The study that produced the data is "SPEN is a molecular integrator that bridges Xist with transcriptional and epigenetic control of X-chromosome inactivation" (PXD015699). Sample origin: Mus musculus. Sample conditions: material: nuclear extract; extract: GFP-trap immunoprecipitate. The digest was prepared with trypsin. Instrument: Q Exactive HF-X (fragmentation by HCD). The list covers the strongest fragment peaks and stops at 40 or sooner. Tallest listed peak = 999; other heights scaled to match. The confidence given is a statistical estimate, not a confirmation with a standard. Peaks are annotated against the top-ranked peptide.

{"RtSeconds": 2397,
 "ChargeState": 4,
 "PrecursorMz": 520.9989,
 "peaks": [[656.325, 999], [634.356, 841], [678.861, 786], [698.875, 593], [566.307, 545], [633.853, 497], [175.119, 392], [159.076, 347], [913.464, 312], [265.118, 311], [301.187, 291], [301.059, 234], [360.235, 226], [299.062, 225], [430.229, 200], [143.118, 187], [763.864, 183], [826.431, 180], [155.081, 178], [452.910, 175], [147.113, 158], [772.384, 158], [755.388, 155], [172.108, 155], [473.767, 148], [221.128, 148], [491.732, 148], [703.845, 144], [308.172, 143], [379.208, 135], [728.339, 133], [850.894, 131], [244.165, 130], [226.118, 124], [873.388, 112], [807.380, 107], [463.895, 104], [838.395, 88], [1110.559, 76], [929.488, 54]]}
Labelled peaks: [(147.113, "y1 +K"), (244.165, "y2 +P"), (301.187, "y3 +G"), (430.229, "y4 +E"), (656.325, "y6 +PE"), (755.388, "y7 +V"), (826.431, "y8 +A"), (913.464, "y9 +S"), (703.845, "y14²⁺"), (772.384, "y15²⁺ +H"), (159.076, "b2 +SA"), (763.864, "y15-NH3²⁺")]
Putative peptide: SAFTMHVEAGHSAVPEEGPK 0.99
Modifications: none; Formula: C90H137N25O30S; Precursor mass error: -0.9 ppm; Backbone bonds with an ion: 11 of 19; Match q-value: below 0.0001; Order not shown by the fragments: S1-A2, F3-M5, V7-H11, P15-E16